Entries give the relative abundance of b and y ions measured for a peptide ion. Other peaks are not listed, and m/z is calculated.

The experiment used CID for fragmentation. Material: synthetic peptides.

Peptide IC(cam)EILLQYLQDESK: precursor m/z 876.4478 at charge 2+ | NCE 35
274.122(7)[b2] 363.187(5)[y3] 403.165(32)[b3] 478.214(35)[y4] 516.249(37)[b4] 606.273(46)[y5]
629.333(47)[b5] 719.357(49)[y6] 739.891(1)[y12^2+] 742.417(54)[b6] 819.906(8)[y13^2+] 882.420(52)[y7]
1010.479(94)[y8] 1033.539(36)[b8] 1123.563(100)[y9] 1146.623(41)[b9] 1236.647(63)[y10] 1274.681(30)[b10]
1349.731(19)[y11] 1389.708(9)[b11] 1478.774(22)[y12] 1518.751(13)[b12] 1605.783(6)[b13]

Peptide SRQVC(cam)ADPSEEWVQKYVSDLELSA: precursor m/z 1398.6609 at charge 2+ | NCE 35
471.267(1)[b4] 631.298(1)[b5] 702.335(2)[b6] 817.362(100)[b7] 833.920(1)[y14^2+] 982.452(4)[b16^2+]
1031.986(6)[b17^2+] 1075.502(2)[b18^2+] 1124.583(5)[y10] 1130.490(6)[b10] 1133.016(19)[b19^2+] 1189.558(4)[b20^2+]
1252.642(4)[y11] 1254.079(6)[b21^2+] 1259.532(9)[b11] 1310.621(13)[b22^2+] 1351.710(3)[y12] 1354.137(6)[b23^2+]
1355.145(7)[y23^2+] 1445.611(6)[b12] 1537.790(4)[y13] 1544.680(13)[b13] 1666.832(2)[y14] 1672.738(6)[b14]
1800.833(8)[b15] 1963.897(3)[b16] 1979.960(41)[y17]

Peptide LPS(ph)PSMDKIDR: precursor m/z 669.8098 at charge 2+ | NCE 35
211.144(9)[b2] 290.146(3)[y2] 323.680(1)[y5^2+] 378.142(18)[b3] 389.200(3)[y6^2+] 403.230(6)[y3]
432.716(13)[y7^2+] 475.195(5)[b4] 481.242(90)[y8^2+] 525.240(1)[b9^2+] 531.325(27)[y4] 562.227(4)[b5]
564.741(100)[y9^2+] 582.754(2)[b10^2+] 613.268(23)[y10^2+] 646.352(13)[y5] 693.268(1)[b6] 777.392(7)[y6]
808.295(16)[b7] 864.424(2)[y7] 936.390(3)[b8] 961.477(58)[y8] 1128.475(4)[y9] 1164.501(12)[b10]

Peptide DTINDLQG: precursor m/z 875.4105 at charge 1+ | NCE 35
317.182(2)[y3] 432.209(1)[y4] 444.209(4)[b4] 546.252(8)[y5] 559.236(19)[b5] 659.336(6)[y6]
672.320(93)[b6] 800.378(100)[b7]

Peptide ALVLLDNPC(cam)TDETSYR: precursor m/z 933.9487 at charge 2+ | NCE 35
284.197(4)[b3] 338.182(5)[y2] 397.281(9)[b4] 425.214(13)[y3] 510.365(11)[b5] 526.262(15)[y4]
564.735(1)[y9^2+] 625.392(11)[b6] 655.305(8)[y5] 735.812(3)[y12^2+] 739.435(18)[b7] 770.332(13)[y6]
792.354(22)[y13^2+] 836.488(3)[b8] 841.888(11)[y14^2+] 871.379(10)[y7] 898.430(1)[y15^2+] 996.518(4)[b9]
1031.410(7)[y8] 1097.566(7)[b10] 1128.463(100)[y9] 1212.593(5)[b11] 1242.505(33)[y10] 1341.635(10)[b12]
1357.532(40)[y11] 1442.683(9)[b13] 1470.617(13)[y12] 1529.715(4)[b14] 1583.701(3)[y13] 1692.779(3)[b15]

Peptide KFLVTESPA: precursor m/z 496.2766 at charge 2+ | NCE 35
187.108(57)[y2] 274.140(37)[y3] 276.171(2)[b2] 389.255(12)[b3] 403.182(9)[y4] 451.753(16)[b8^2+]
488.323(75)[b4] 504.230(15)[y5] 589.371(14)[b5] 603.298(15)[y6] 716.383(4)[y7] 718.413(40)[b6]
805.445(100)[b7]

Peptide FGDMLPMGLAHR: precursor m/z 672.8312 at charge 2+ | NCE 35
312.178(1)[y2] 320.124(7)[b3] 383.215(5)[y3] 391.211(4)[y7^2+] 447.753(1)[y8^2+] 451.165(4)[b4]
496.299(2)[y4] 513.273(5)[y9^2+] 553.320(5)[y5] 564.249(24)[b5] 570.786(2)[y10^2+] 599.297(2)[y11^2+]
661.301(3)[b6] 684.361(3)[y6] 781.414(100)[y7] 792.342(2)[b7] 894.498(9)[y8] 962.447(3)[b9]
1033.484(1)[b10] 1170.543(2)[b11]

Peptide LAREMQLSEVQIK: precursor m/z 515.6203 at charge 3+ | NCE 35
185.128(2)[b2] 260.197(4)[y2] 301.160(2)[b5^2+] 308.687(2)[y5^2+] 341.230(8)[b3] 352.203(18)[y6^2+]
365.189(34)[b6^2+] 388.255(7)[y3] 408.745(21)[y7^2+] 421.731(45)[b7^2+] 465.247(15)[b8^2+] 470.272(3)[b4]
472.774(4)[y8^2+] 487.324(38)[y4] 529.769(6)[b9^2+] 579.303(6)[b10^2+] 601.313(9)[b5] 602.816(3)[y10^2+]
616.366(48)[y5] 643.332(10)[b11^2+] 680.866(14)[y11^2+] 699.874(6)[b12^2+] 703.398(100)[y6] 716.385(8)[y12^2+]
729.371(36)[b6] 816.483(33)[y7] 842.455(12)[b7] 929.487(1)[b8]

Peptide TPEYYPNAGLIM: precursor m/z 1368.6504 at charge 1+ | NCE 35
654.277(9)[b5] 715.381(79)[y7] 751.330(1)[b6] 865.373(7)[b7] 878.444(23)[y8] 936.410(16)[b8]
993.431(5)[b9] 1041.507(10)[y9] 1106.515(43)[b10] 1170.550(2)[y10] 1219.599(100)[b11] 1267.603(3)[y11]

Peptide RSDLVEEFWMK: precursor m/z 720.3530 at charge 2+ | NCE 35
244.140(3)[b2] 278.153(21)[y2] 359.167(29)[b3] 415.206(3)[b7^2+] 464.233(22)[y3] 472.251(8)[b4]
488.740(3)[b8^2+] 571.320(18)[b5] 581.780(16)[b9^2+] 611.301(45)[y4] 642.302(2)[y10^2+] 647.300(4)[b10^2+]
700.362(37)[b6] 740.344(22)[y5] 829.405(82)[b7] 869.386(13)[y6] 968.455(6)[y7] 976.473(100)[b8]
1081.539(40)[y8] 1162.553(95)[b9] 1196.566(4)[y9] 1283.598(7)[y10] 1293.593(68)[b10]

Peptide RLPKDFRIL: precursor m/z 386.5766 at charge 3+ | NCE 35
132.102(8)[y1] 184.126(2)[b3^2+] 245.186(4)[y2] 248.174(18)[b4^2+] 270.192(100)[b2] 274.681(3)[y4^2+]
305.687(67)[b5^2+] 332.195(11)[y5^2+] 367.245(20)[b3] 379.221(5)[b6^2+] 396.242(1)[y6^2+] 401.287(27)[y3]
444.769(10)[y7^2+] 457.272(18)[b7^2+] 495.340(41)[b4] 501.311(1)[y8^2+] 513.814(14)[b8^2+] 548.355(77)[y4]
610.367(5)[b5] 663.382(91)[y5] 791.477(2)[y6] 888.530(1)[y7]

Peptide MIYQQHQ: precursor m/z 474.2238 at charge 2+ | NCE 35
147.076(1)[y1] 245.132(30)[b2] 284.135(4)[y2] 352.162(13)[y5^2+] 401.189(2)[b6^2+] 408.195(12)[b3]
412.194(7)[y3] 536.254(4)[b4] 540.253(11)[y4] 664.312(2)[b5] 703.316(100)[y5] 801.371(4)[b6]
816.400(6)[y6]

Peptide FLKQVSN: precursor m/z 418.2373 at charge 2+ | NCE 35
133.061(10)[y1] 220.093(16)[y2] 261.160(34)[b2] 319.161(2)[y3] 344.703(2)[y6^2+] 352.211(3)[b6^2+]
389.255(2)[b3] 447.220(3)[y4] 517.313(2)[b4] 575.315(100)[y5] 616.382(22)[b5] 688.399(7)[y6]
703.414(29)[b6]